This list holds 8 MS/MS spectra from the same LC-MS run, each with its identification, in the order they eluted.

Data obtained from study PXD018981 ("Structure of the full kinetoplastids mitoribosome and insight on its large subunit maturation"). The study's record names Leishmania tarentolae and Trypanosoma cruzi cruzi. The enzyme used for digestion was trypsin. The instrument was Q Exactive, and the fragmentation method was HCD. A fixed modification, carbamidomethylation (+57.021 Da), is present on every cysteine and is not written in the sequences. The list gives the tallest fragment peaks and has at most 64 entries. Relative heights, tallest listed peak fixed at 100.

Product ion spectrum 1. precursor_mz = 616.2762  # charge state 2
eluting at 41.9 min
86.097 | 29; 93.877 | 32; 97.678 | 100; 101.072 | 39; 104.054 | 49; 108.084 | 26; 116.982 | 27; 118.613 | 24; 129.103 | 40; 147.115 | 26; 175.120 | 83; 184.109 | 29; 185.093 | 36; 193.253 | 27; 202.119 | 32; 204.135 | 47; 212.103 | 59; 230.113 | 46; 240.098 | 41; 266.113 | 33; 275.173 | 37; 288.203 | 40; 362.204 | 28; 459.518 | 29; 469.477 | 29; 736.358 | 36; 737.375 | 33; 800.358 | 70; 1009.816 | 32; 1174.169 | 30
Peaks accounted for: 101.072: a1, 104.054: Imm-M, 129.103: y1-18, 147.115: y1, 202.119: a2, 204.135: y2, 212.103: b2-18, 230.113: b2, 275.173: y3, 362.204: y4, 800.358: y8
Top candidate: QTAMGYM(+15.99)ASAGK (fairly confident, 95%)
Molecular formula: C50H82N14O18S2
Share of listed intensity explained: 40%
Protein: Uncharacterized protein (LtaPh_3315600, A0A640KQV2)
Order not fixed by the main ion series: Q1-T2, A3-M4, G5-A8

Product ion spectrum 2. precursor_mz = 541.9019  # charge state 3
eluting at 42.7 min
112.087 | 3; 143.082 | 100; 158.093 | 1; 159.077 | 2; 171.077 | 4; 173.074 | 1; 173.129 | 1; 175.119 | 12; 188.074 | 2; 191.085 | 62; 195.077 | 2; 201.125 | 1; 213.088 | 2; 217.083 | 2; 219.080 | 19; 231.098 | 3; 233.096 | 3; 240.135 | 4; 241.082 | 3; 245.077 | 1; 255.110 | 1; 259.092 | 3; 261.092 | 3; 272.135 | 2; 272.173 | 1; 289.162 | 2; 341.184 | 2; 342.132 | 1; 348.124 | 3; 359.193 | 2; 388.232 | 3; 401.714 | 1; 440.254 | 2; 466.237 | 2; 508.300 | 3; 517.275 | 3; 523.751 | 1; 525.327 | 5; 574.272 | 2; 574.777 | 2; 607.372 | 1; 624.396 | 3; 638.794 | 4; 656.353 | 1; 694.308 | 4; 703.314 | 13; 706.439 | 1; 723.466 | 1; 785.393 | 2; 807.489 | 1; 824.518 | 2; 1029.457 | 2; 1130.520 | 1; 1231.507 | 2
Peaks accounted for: 112.087: Imm-R-17, 158.093: y1-17, 175.119: y1, 191.085: a2, 213.088: int ET-18, 217.083: int TD, 219.080: b2, 231.098: int ET, 233.096: int ME-28, 241.082: int EE-18, 245.077: int DE, 259.092: int EE, 261.092: int ME, 272.135: y2-17, 289.162: y2, 348.124: b3, 388.232: y3, 401.714: y6^2, 466.237: y7^2, 517.275: y4, 523.751: y8^2, 574.272: y9^2, 574.777: y9^2 iso1, 638.794: y10^2, 656.353: y5-17, 694.308: y11-18^2, 703.314: y11^2, 785.393: y6-17, 1029.457: y8-17, 1130.520: y9-17
Top candidate: SMEETDEEREVNR (confident, 99%)
Molecular formula: C62H102N20O29S
Share of listed intensity explained: 53%
Protein: Uncharacterized protein (LtaPh_3535400, A0A640KU25)
Order not fixed by the main ion series: S1-M2, E8-R9

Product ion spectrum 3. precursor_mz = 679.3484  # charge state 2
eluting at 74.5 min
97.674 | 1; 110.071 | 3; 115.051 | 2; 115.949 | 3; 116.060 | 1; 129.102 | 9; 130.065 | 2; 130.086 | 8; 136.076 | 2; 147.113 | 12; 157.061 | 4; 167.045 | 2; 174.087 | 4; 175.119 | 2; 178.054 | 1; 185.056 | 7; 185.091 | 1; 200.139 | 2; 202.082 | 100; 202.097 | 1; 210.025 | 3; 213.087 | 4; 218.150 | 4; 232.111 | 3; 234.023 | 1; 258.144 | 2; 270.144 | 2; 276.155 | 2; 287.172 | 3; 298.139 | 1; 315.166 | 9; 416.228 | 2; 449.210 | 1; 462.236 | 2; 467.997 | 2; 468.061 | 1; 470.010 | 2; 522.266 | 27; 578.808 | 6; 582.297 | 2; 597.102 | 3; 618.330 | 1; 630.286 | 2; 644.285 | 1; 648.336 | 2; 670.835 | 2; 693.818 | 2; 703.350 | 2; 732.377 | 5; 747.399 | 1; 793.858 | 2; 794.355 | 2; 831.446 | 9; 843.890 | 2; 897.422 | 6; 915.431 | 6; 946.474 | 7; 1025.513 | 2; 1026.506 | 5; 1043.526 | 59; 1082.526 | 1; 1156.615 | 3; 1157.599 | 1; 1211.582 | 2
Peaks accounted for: 129.102: y1-18, 130.086: y1-17, 147.113: y1, 174.087: a2, 185.056: b2-17, 185.091: int PD-28, 202.082: b2, 213.087: int PD, 258.144: y2-18, 276.155: y2, 287.172: a3, 298.139: b3-17, 315.166: b3, 416.228: y6^2, 462.236: y3, 522.266: y8^2, 578.808: y9^2, 582.297: int PDVNR, 618.330: y4, 670.835: parent-17^2, 732.377: y5, 831.446: y6, 946.474: y7, 1025.513: y8-18, 1026.506: y8-17, 1043.526: y8, 1156.615: y9, 1211.582: b10
Top candidate: SNLPDVNRWEK (confident, 99%)
Molecular formula: C59H92N18O19
Share of listed intensity explained: 79%
Protein: Ribosomal protein L22p/L17e (LtaPh_2208300, A0A640KFR6)
Order not fixed by the main ion series: S1-N2

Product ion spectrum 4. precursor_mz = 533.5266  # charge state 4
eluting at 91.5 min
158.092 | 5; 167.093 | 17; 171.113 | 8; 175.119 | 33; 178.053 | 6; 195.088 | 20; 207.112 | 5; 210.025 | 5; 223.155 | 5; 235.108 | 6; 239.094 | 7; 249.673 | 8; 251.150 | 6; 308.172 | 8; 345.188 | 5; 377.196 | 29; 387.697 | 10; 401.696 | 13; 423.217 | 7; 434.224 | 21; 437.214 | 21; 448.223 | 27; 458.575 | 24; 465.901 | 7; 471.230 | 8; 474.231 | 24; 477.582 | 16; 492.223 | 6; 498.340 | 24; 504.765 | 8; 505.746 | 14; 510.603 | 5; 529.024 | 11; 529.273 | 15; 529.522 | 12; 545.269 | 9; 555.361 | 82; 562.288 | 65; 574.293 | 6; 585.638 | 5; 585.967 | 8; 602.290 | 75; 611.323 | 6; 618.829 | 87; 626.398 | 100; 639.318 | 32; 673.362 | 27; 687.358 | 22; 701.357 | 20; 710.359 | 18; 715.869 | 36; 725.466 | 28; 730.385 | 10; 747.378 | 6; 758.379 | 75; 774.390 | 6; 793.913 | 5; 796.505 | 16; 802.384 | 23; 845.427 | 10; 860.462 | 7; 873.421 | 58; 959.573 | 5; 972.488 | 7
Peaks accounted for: 158.092: y1-17, 167.093: int GH-28, 175.119: y1, 195.088: int GH, 223.155: int HL-28, 251.150: int HL, 308.172: int GHL, 345.188: b3, 377.196: y3, 448.223: b9^2, 458.575: y11^3, 474.231: b4, 477.582: y12^3, 492.223: y4, 504.765: b10^2, 505.746: y8^2, 510.603: y13^3, 529.024: parent-18^4, 529.273: parent-17^4, 529.522: parent-17^4 iso1, 545.269: b5, 562.288: y9^2, 574.293: a6, 585.638: b16^3, 585.967: b16^3 iso1, 602.290: b6, 618.829: y10^2, 673.362: a7, 687.358: y11^2, 701.357: b7, 715.869: y12^2, 730.385: a8, 758.379: b8, 793.913: y14^2
Top candidate: RSTEAGVGHLLTNRFDMAR (confident, 99%)
Molecular formula: C89H147N31O28S
Share of listed intensity explained: 57%
Protein: Uncharacterized protein (LtaPh_2719700, A0A640KKQ5)
Order not fixed by the main ion series: R1-T3, T12-F15, M17-A18
Likely also present: AQRDPAYAVAGPLLR, 3+, precursor 533.30. Ions: 471.230: b4, 498.340: y4, 555.361: y5, 626.398: y6, 639.318: b6, 725.466: y7, 796.505: y8, 802.384: b7, 873.421: b8, 959.573: y9, 972.488: b9

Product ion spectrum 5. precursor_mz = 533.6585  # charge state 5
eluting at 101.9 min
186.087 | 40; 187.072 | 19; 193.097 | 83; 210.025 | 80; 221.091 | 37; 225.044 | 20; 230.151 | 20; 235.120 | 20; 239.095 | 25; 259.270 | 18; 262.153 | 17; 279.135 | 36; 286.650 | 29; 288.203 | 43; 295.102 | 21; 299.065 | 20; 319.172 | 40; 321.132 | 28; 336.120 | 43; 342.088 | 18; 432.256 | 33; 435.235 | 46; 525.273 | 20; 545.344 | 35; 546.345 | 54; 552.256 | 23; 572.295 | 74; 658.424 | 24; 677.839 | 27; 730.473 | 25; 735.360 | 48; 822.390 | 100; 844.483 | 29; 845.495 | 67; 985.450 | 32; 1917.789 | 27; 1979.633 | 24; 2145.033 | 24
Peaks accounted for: 279.135: y2, 286.650: y4^2, 435.235: y3, 572.295: y4, 735.360: y5, 822.390: y6, 985.450: y7
Top candidate: ATKYIHGMPHNMGQLYSYHRPY (fairly confident, 90%)
Molecular formula: C121H174N34O31S2
Share of listed intensity explained: 27%
Protein: Dnaj-like protein (LtaPh_3011400, A0A640KMY6)
Order not fixed by the main ion series: A1-L15, P21-Y22

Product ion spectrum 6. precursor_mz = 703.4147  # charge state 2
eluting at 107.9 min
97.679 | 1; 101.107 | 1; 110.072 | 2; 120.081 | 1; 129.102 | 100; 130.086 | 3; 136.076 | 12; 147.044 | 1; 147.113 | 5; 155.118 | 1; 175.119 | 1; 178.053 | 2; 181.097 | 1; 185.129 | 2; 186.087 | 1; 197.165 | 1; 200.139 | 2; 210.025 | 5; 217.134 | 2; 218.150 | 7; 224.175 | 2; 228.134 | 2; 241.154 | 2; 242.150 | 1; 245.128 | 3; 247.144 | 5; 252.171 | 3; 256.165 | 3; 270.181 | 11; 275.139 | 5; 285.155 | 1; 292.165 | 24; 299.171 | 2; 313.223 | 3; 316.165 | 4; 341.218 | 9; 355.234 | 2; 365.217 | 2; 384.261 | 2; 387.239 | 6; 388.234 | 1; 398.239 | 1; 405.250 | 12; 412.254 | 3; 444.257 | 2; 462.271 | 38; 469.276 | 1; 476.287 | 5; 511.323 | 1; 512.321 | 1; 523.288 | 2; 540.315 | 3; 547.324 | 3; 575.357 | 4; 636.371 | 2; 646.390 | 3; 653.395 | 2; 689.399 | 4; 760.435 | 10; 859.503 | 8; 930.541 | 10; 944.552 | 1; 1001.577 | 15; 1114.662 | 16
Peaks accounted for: 101.107: Imm-K, 120.081: Imm-F, 129.102: y1-18, 130.086: y1-17, 136.076: Imm-Y, 147.113: y1, 185.129: int LA, 186.087: int AN, 200.139: y2-18, 217.134: int PF-28, 218.150: y2, 228.134: int NL, 242.150: int AAV, 245.128: int PF, 256.165: int LAA, 275.139: b2-17, 285.155: int VAN, 292.165: b2, 299.171: int ANL, 313.223: int KLA, 316.165: int PFA, 355.234: int LAAV, 365.217: y3, 384.261: int KLAA, 387.239: b3-18, 398.239: int VANL, 405.250: b3, 444.257: y4-18, 462.271: y4, 476.287: b4, 547.324: b5, 575.357: y5, 646.390: b6, 689.399: y6, 760.435: y7, 859.503: y8, 930.541: y9, 944.552: b9, 1001.577: y10, 1114.662: y11
Top candidate: YKLAAVANLPFAK (confident, 99%)
Molecular formula: C68H108N16O16
Share of listed intensity explained: 84%
Order not fixed by the main ion series: Y1-K2

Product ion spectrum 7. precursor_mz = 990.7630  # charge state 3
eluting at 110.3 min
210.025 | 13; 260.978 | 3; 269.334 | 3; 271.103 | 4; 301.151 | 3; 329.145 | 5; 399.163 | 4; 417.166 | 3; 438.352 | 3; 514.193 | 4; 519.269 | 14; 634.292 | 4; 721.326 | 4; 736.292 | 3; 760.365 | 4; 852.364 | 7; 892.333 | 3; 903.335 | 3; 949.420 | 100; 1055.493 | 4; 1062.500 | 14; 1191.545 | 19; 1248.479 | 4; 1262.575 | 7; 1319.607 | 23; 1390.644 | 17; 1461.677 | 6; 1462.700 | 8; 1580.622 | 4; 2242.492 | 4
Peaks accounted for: 271.103: b4-18, 329.145: int AGAE, 514.193: b7-17, 519.269: y4, 634.292: y5, 721.326: y6, 852.364: y7, 949.420: y8, 1062.500: y9, 1191.545: y10, 1248.479: b14, 1262.575: y11, 1319.607: y12, 1390.644: y13, 1461.677: y14, 1580.622: b17
Top candidate: GGSSGNASSASHTM(+15.99)NFAAGAELPMSDWASR (fairly confident, 90%)
Molecular formula: C121H184N38O46S2
Share of listed intensity explained: 79%
Protein: Uncharacterized protein (LtaPh_2719700, A0A640KKQ5)
Order not fixed by the main ion series: G1-M14, N15-F16, W27-R30

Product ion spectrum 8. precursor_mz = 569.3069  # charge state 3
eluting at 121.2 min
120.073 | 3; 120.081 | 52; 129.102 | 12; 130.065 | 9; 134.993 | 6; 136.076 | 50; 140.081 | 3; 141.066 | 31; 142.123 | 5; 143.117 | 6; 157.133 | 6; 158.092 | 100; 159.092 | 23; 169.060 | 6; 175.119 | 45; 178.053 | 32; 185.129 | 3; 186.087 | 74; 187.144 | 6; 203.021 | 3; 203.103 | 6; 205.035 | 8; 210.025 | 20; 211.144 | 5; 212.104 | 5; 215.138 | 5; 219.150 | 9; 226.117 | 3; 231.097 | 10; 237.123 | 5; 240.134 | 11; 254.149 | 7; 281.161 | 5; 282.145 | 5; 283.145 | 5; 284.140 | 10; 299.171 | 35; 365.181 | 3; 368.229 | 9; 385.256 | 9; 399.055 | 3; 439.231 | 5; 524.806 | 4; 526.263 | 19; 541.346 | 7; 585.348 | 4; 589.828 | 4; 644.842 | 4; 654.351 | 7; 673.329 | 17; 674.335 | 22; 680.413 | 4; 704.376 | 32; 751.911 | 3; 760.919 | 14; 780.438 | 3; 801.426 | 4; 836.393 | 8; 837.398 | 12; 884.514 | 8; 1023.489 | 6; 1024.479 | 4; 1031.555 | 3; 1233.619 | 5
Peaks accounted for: 120.081: Imm-F, 157.133: int AI-28, 158.092: a2, 169.060: b2-17, 175.119: y1, 185.129: int AI, 186.087: b2, 187.144: int IT-28, 203.103: int TE-28, 211.144: int PL, 215.138: int IT, 231.097: int TE, 254.149: int GVP, 281.161: b3-18, 282.145: b3-17, 299.171: b3, 368.229: y3-17, 385.256: y3, 524.806: y9^2, 541.346: y5, 644.842: y11-18^2, 704.376: y12^2, 751.911: y13-18^2, 760.919: y13^2, 884.514: y8-17
Top candidate: NAITEEFGFRGVPLR (fairly confident, 90%)
Molecular formula: C77H120N22O22
Share of listed intensity explained: 54%
Protein: GTP-binding protein-like protein (LtaPh_2602600, A0A640KJ98)
Order not fixed by the main ion series: N1-A2, T4-E6, F7-R10, G11-V12, P13-L14
Likely also present: LDKNIPWYFSTYR, 3+, precursor 568.29. Ions: 439.231: y3, 526.263: y4, 673.329: y5, 836.393: y6